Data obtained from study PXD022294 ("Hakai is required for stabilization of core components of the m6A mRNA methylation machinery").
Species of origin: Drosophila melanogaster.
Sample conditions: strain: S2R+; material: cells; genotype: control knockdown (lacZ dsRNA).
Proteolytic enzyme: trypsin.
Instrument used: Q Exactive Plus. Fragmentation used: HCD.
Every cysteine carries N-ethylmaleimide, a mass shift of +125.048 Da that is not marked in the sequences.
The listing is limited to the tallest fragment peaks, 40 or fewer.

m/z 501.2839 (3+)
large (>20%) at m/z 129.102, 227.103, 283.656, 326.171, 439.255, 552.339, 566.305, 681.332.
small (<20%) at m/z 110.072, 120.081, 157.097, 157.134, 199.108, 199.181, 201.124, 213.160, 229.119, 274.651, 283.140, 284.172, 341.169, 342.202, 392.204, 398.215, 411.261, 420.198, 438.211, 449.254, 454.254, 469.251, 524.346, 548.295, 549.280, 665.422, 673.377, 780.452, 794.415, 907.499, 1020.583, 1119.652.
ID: GVPEVIIIDPANHK 0.99
Mods: none | Calculated monoisotopic mass: 1500.8300 Da | Precursor mass error: -0.1 ppm | Explained intensity: 90% | Cleavages seen: 10 of 13 | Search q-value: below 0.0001 | From protein: Filamin-A (cher, Q9VEN1) | Location: 387-400 | Taxon: Drosophila melanogaster | Observed mass: 1500.830 Da
Assigned peaks:
284.172  y2
398.215  y3
469.251  y4
566.305  y5
283.656  y5(2+)
681.332  y6
341.169  y6(2+)
794.415  y7
907.499  y8
454.254  y8(2+)
1020.583  y9
1119.652  y10
673.377  y12(2+)
449.254  y12(3+)
157.097  b2
549.280  y5-17
129.102  a2
199.108  int PE-28
201.124  int EV-28
213.160  int VI
227.103  int PE
229.119  int EV
283.140  int PAN
326.171  int VPE
342.202  int EVI
420.198  int PANH
439.255  int PEVI
552.339  int PEVII
665.422  int PEVIII
110.072  immonium H